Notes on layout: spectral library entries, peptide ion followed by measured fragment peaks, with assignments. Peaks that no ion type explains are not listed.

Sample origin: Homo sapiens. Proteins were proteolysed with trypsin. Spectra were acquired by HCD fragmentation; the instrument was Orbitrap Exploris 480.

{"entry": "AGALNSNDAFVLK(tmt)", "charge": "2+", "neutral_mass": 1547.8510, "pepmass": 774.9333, "ions": [[120.081, 1559, "immonium F"], [157.133, 706, "int AL-CO"], [185.129, 469, "int AL"], [200.103, 5194, "b3"], [202.083, 1211, "int NS"], [228.134, 1127, "int LN"], [230.170, 7042, "cleaved tag"], [242.149, 446, "int GAL"], [285.192, 1633, "a4"], [301.114, 607, "int NDA"], [313.185, 517, "b4"], [317.108, 490, "int SND"], [376.276, 9388, "y1"], [410.202, 723, "b5-NH3"], [431.151, 554, "int NSND"], [448.182, 419, "int NDAF"], [489.360, 9999, "y2"], [497.234, 635, "b6-NH3"], [588.427, 7021, "y3"], [735.497, 6417, "y4"], [806.534, 4151, "y5"], [921.562, 2275, "y6"], [1035.604, 1806, "y7"], [1122.635, 2167, "y8"], [1219.653, 780, "y9-NH3"], [1236.680, 1388, "y9"]]}
Estimated confidence: 99%

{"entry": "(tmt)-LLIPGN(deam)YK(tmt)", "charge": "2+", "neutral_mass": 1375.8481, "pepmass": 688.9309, "ions": [[136.075, 402, "immonium Y"], [230.170, 5092, "cleaved tag"], [270.110, 225, "int PGN(deam)"], [315.259, 1687, "a1"], [343.254, 4707, "b1"], [376.276, 1733, "y1"], [404.724, 157, "y5^2+"], [428.344, 1181, "a2"], [456.338, 9999, "b2"], [539.338, 8651, "y2"], [541.425, 965, "a3"], [569.422, 4711, "b3"], [637.343, 241, "y3-NH3"], [654.367, 1959, "y3"], [711.389, 900, "y4"], [808.439, 7192, "y5"], [838.523, 1205, "b6"], [921.524, 979, "y6"], [1034.609, 546, "y7"]]}
Estimated confidence: 99%